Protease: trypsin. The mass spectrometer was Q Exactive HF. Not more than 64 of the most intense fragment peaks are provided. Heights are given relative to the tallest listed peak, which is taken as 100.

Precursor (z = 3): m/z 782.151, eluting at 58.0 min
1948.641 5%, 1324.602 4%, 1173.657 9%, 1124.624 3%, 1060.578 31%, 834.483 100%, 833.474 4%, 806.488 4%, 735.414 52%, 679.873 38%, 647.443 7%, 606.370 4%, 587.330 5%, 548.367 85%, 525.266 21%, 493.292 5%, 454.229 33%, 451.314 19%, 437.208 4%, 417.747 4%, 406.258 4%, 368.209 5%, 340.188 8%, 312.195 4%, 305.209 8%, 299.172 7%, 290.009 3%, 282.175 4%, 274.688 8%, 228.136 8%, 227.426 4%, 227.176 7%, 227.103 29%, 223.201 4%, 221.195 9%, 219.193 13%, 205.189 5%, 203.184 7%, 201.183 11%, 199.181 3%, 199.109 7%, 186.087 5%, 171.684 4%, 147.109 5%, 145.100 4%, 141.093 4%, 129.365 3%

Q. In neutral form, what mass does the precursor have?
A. A neutral mass of 2343.431 Da follows from (m/z − 1.00728) × 3.

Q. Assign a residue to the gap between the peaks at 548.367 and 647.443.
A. The gap is 99.076, which matches valine (V), residue mass 99.068.

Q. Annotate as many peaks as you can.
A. 451.314 (y1 +K(+304.21)), 548.367 (y2 +P), 274.688 (y2²⁺), 647.443 (y3 +V), 406.258 (b1 +(+304.21)-T), 493.292 (b2 +S), 606.370 (b3 +L), 735.414 (b4 +E), 834.483 (b5 +V), 1060.578 (b7 +PE), 1173.657 (b8 +I), 806.488 (a5), 186.087 (internal NA), 199.109 (internal PE-CO), 227.103 (internal PE), 227.176 (internal LL), 299.172 (internal INA), 454.229 (internal PEIN), 525.266 (internal PEINA), 305.209 (cleaved tag)

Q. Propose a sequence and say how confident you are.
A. {"(+304.21)-TSLEVPEINALLLVPK(+304.21)": 0.99}

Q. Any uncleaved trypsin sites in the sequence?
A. No.

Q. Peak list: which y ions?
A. y1, y2 and y3.